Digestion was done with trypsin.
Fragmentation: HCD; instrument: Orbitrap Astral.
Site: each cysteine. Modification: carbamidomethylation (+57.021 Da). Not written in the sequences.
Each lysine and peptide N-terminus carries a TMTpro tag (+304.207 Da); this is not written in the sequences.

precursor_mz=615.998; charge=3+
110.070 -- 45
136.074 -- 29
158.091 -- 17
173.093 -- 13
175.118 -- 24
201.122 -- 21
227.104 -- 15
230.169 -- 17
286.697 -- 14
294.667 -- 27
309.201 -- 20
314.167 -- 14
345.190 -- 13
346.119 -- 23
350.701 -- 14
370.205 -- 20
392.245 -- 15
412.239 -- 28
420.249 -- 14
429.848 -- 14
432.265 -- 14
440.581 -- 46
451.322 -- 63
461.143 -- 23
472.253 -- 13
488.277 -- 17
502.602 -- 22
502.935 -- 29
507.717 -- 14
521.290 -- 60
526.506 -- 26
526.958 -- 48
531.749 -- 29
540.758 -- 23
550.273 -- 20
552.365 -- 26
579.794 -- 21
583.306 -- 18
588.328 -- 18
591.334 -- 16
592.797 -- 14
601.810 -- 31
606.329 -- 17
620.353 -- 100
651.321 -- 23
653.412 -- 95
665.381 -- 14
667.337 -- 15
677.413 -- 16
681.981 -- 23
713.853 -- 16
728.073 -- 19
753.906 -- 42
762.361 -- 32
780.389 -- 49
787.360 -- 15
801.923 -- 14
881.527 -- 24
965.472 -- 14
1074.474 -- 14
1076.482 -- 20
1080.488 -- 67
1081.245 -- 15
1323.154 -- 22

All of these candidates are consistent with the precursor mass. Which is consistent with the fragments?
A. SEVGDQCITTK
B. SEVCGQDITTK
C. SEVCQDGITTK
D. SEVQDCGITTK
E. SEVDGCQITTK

Answer B: SEVCGQDITTK.

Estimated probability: 99%
Assigned peaks:
internal-CGQ 346.119
b1+ 392.245
y5-H2O++ 432.265
y1+ 451.322
internal-CGQD 461.143
b2+ 521.290
y2+ 552.365
b3+ 620.353
y3+ 653.412
b4+ 780.389
y5+ 881.527
b6+ 965.472
b7+ 1080.488